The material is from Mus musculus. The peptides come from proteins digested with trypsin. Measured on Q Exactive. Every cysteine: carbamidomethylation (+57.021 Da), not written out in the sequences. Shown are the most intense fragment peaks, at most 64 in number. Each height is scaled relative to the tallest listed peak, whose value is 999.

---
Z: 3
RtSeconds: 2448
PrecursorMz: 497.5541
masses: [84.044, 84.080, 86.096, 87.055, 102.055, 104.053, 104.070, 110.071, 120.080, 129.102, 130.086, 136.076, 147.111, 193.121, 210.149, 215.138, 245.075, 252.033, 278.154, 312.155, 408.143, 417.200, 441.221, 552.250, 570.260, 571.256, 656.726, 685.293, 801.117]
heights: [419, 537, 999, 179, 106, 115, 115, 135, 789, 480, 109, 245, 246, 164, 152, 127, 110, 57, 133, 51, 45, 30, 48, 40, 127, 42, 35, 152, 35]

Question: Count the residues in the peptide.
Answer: Peptide length = 12 residues.

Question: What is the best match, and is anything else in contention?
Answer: LTDSQNFDEYMK - very high, 99%

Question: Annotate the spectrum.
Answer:
imm. E-H2O 84.044
imm. K-NH3 84.080
imm. L/I 86.096
imm. N 87.055
imm. E 102.055
imm. M 104.053
imm. F 120.080
y1-H2O 129.102
y1-NH3 130.086
imm. Y 136.076
y1 147.111
b2 215.138
DE internal 245.075
y2 278.154
b3-H2O 312.155
DEY internal 408.143
b4 417.200
y3 441.221
y4-H2O 552.250
y4 570.260
y5 685.293

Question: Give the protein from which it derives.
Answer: Fatty acid-binding protein, brain (Fabp7, P51880), residues 11 to 22.

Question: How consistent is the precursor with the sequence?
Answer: +0.6 ppm, based on a calculated m/z of 497.5538.

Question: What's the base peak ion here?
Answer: The signal at m/z 86.096 is annotated imm. L/I: the immonium ion of leucine or isoleucine.